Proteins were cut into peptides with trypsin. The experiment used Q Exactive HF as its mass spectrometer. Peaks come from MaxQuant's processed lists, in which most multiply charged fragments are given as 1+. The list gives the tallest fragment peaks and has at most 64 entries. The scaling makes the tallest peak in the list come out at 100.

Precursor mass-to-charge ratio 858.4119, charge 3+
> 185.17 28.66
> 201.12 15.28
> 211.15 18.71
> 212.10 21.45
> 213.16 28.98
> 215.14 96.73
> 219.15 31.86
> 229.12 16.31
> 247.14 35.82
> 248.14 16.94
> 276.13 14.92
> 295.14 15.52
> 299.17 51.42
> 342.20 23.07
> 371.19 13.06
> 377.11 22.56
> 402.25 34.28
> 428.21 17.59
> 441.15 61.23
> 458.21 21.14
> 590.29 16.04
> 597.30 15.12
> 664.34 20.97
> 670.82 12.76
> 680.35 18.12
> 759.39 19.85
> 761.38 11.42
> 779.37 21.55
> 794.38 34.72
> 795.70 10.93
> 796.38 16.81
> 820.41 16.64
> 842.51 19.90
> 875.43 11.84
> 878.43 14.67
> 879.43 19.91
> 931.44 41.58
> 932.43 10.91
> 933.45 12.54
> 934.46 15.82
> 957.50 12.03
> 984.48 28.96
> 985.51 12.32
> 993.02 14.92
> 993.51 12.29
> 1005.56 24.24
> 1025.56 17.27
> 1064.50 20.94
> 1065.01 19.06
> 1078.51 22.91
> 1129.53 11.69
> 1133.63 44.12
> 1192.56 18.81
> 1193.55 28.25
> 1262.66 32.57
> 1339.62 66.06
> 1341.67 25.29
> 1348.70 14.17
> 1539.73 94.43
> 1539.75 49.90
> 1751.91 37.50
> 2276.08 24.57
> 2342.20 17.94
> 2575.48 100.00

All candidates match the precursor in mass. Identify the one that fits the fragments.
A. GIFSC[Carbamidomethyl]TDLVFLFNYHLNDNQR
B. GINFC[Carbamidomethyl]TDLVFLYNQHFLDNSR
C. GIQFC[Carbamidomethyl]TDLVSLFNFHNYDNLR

GIQFC[Carbamidomethyl]TDLVSLFNFHNYDNLR, choice C. Count the b and y ions that match: 0 for A, 0 for B and 12 for C.

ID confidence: 0.99
Peak identities: y3 at 402.25, y5 at 680.35, y6 at 794.38, y7 at 931.44, y8 at 1078.51, y9 at 1192.56, y10 at 1339.62, y12 at 1539.73, y14 at 1751.91, y16++ at 984.48, y17++ at 1064.50, b3 at 299.17, y18-NH3++ at 1129.53, y19-NH3++ at 1193.55, int. C[Carbamidomethyl]TD at 377.11